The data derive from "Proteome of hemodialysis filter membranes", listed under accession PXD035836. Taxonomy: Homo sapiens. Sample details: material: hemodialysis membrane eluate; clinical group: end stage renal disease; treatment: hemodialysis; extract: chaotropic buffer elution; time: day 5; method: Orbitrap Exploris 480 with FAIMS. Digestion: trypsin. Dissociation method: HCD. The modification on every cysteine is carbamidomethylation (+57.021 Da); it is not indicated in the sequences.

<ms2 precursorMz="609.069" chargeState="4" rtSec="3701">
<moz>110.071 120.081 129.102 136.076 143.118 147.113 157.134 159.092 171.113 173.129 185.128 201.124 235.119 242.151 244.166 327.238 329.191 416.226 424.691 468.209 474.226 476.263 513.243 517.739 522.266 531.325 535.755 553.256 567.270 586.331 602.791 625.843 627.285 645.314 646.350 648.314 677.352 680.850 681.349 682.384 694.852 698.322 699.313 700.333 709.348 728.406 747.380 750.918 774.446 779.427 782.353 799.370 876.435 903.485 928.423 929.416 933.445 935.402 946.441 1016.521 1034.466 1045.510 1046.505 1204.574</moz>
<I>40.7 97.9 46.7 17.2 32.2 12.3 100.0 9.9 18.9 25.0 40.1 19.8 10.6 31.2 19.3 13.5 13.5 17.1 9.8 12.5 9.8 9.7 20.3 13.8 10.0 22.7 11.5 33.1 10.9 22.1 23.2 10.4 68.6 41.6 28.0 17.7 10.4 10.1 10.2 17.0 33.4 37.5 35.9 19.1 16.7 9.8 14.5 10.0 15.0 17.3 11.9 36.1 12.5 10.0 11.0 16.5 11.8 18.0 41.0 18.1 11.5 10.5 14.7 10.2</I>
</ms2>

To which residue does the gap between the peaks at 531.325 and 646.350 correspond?
The difference is 115.025, which corresponds to aspartate (D), residue mass 115.027.

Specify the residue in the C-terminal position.
K, that is, lysine.

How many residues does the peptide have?
The peptide has 22 residues.

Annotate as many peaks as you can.
* 147.113 = y(1) +K
* 531.325 = y(4) +LRD
* 646.350 = y(5) +D
* 774.446 = y(6) +K
* 903.485 = y(7) +E
* 625.843 = y(10) 2+ +SFL
* 682.384 = y(11) 2+ +L
* 750.918 = y(12) 2+ +H
* 779.427 = y(13) 2+ +G
* 171.113 = b(2) +LG
* 476.263 = b(5) +PHA
* 648.314 = b(7) +GD
* 747.380 = b(8) +V
* 876.435 = b(9) +E
* 933.445 = b(10) +G
* 535.755 = b(11) 2+ +H
* 709.348 = b(14) 2+ +LSF
* 129.102 = y(1)-H2O
* 700.333 = b(14)-H2O 2+
* 143.118 = a(2)
* 110.071 = imm(H)
* 120.081 = imm(F)

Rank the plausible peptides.
  LGPHAGDVEGHLSFLEKDLRDK (0.99)

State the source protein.
Apolipoprotein A-IV (APOA4, P06727), residues 329 to 350.

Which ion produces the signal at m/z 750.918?
The ion observed at m/z 750.918 is y(12) 2+. It represents the last 12 residues (HLSFLEKDLRDK), charge 2+.

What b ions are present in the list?
b2, b5, b7, b8, b9, b10, b11 and b14.

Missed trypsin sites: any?
The chain stayed uncut after K17 and R20, which makes 2.